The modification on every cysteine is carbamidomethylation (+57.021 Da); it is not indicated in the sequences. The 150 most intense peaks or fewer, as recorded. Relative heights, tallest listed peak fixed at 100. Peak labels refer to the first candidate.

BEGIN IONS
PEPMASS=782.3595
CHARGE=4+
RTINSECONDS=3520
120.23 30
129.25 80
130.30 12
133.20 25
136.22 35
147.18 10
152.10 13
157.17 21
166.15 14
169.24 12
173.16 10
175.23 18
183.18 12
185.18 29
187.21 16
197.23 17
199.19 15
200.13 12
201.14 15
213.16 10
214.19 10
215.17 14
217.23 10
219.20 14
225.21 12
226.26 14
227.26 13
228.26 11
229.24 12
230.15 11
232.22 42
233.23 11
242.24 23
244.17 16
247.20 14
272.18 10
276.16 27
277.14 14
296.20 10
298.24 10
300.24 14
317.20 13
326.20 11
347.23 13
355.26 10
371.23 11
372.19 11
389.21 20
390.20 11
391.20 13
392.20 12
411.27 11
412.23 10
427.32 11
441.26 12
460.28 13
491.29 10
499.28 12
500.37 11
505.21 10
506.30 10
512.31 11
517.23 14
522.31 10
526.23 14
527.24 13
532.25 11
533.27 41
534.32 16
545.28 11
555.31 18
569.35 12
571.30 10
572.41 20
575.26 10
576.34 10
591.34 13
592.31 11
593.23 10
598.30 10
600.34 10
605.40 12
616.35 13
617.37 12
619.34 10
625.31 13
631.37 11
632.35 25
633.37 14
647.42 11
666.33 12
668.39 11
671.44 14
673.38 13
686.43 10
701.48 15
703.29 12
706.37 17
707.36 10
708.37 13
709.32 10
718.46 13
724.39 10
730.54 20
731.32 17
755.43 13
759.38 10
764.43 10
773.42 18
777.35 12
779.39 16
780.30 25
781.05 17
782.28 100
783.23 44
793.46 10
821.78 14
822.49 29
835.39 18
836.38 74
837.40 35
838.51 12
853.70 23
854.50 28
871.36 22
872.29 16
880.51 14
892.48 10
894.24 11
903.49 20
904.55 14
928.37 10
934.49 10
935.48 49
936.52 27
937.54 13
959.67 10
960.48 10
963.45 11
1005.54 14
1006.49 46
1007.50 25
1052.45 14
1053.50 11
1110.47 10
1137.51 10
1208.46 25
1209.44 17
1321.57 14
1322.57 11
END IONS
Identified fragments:
- 175.23: y1 +R
- 232.22: y2 +G
- 347.23: y3 +N[+0.9840]
- 533.27: y5 +GE
- 632.35: y6 +V
- 779.39: y7 +F
- 836.38: y8 +G
- 935.48: y9 +V
- 1006.49: y10 +A
- 780.30: y15++
- 903.49: y17++ +VM[+15.9949]
- 157.17: b2 +GV
- 317.20: b3 +C
- 545.28: b5 +DL
- 616.35: b6 +A
- 1137.51: b10
- 1208.46: b11 +A
- 1321.57: b12 +L
- 214.19: y2-H2O
- 215.17: y2-NH3
- 598.30: b6-H2O
- 129.25: a2
- 120.23: imm(F)
- 136.22: imm(Y)
- 534.32: y5 M+1
- 837.40: y8 M+1
- 936.52: y9 M+1
- 1007.50: y10 M+1
- 1209.44: b11 M+1
- 1322.57: b12 M+1
First choice: GVCDLADKYDALVM[+15.9949]VDDSHAVGFVGEN[+0.9840]GR, secure
Modified residues: oxidation on M14 and deamidation on N27 | Chemical formula: C132H204N36O48S2 | Precursor error: +0.6 ppm | Cleavages seen: 17 of 28 | Taxon: Escherichia coli | Observed mass: 3125.409 Da | Residues the ladder does not order: G1-V2, D4-L5, D7-D10, V13-M14, V15-H19, G25-E26

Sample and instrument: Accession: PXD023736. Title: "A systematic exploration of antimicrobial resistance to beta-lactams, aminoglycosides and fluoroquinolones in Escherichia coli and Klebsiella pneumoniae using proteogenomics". The sample was prepared from Escherichia coli. Sample conditions: material: cell pellet; medium: Mueller-Hinton II broth; time: overnight culture. Enzymatic digestion was performed using trypsin. The instrument in this experiment was Orbitrap Fusion Lumos; ions were fragmented by HCD. Fragment m/z values are accurate only to about 0.5.